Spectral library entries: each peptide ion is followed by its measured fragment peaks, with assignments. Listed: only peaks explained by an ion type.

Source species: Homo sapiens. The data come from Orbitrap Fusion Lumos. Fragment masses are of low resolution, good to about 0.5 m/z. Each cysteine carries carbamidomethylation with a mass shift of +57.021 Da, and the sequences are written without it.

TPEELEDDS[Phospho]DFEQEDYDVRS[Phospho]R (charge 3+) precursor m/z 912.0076
171.08;0.47 <a2>
199.12;0.67 <b2>
244.17;0.21 <y2-H3PO4>
310.16;0.29 <b3-H2O>
328.03;0.35 <b3>
389.30;0.22 <y6-H3PO4 2+>
439.27;0.19 <b4-H2O>
446.81;0.29 <y7-H3PO4 2+>
457.19;0.63 <b4>
499.34;0.39 <y4-H3PO4>
570.34;0.25 <b5>
575.24;0.19 <y9-H3PO4 2+>
597.32;0.23 <y4>
699.51;0.15 <b6>
777.50;0.35 <y6-H3PO4>
814.34;0.23 <b7>
875.53;0.18 <y6>
879.40;1.00 <prec-H3PO4 3+>
969.44;0.34 <y15-H3PO4 2+>
1034.11;0.29 <y16-H3PO4 2+>
1090.53;0.55 <y17-H3PO4 2+>
1155.05;0.21 <y18-H3PO4 2+>
1219.37;0.19 <y19-H3PO4 2+>
Estimated probability: 99%

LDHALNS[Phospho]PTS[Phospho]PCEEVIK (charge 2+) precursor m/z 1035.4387
129.05;0.59 <y1-H2O>
147.07;0.27 <y1>
260.24;0.41 <y2>
348.19;0.20 <b3-H2O>
359.30;0.29 <y3>
366.13;0.82 <b3>
409.29;0.17 <a4>
437.20;0.85 <b4>
488.33;0.35 <y4>
550.32;0.53 <b5>
617.42;0.20 <y5>
664.47;0.35 <b6>
733.45;0.63 <b7-H3PO4>
807.43;0.16 <b14-H3PO4 2+>
874.46;1.00 <y7>
928.51;0.34 <b8>
943.63;0.39 <y8-H3PO4>
986.58;0.86 <prec-H3PO4 2+>
1026.75;0.23 <prec-H2O 2+>
1041.46;0.19 <y8>
1239.73;0.42 <y10>
Estimated probability: 95%